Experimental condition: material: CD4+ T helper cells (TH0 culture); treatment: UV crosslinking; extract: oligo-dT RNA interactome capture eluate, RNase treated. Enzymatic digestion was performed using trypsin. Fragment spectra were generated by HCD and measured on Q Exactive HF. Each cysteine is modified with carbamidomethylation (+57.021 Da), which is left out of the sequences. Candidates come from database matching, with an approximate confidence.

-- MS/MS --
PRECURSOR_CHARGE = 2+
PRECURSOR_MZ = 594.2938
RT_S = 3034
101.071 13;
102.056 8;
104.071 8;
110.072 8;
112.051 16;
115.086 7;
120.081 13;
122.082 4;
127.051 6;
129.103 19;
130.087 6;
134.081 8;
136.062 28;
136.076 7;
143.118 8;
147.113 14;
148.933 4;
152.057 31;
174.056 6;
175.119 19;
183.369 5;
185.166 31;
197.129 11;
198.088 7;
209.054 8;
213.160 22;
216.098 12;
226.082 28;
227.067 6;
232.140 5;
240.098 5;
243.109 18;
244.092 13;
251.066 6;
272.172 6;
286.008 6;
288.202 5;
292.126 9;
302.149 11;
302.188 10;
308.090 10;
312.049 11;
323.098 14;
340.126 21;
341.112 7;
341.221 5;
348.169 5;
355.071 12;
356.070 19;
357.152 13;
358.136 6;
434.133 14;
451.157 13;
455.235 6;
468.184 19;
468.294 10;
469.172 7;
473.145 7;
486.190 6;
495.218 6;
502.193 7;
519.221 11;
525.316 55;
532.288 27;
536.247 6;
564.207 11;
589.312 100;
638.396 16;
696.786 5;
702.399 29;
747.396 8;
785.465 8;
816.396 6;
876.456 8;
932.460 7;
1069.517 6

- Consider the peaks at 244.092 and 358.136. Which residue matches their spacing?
  The distance between the peaks is 114.044, which fits the residue mass of asparagine (N), 114.043.

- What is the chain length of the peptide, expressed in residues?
  10 residues in total.

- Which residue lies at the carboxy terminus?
  R, arginine.

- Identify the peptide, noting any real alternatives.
  ENNQIGPM[+15.9949]LR
Confidence: 99%

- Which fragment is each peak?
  {"175.119": "y1 +R", "288.202": "y2 +L", "532.288": "y4 +PM[+15.9949]", "589.312": "y5 +G", "702.399": "y6 +I", "244.092": "b2 +EN", "358.136": "b3 +N", "486.190": "b4 +Q", "468.294": "y4-CH4SO", "525.316": "y5-CH4SO", "638.396": "y6-CH4SO", "226.082": "b2-H2O", "227.067": "b2-NH3", "340.126": "b3-H2O", "341.112": "b3-NH3", "468.184": "b4-H2O", "469.172": "b4-NH3", "102.056": "a1", "216.098": "a2", "357.152": "internal NNQ", "101.071": "Imm-Q"}

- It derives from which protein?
  NFX1-type zinc finger-containing protein 1 (ZNFX1, Q9P2E3), residues 1252 to 1261.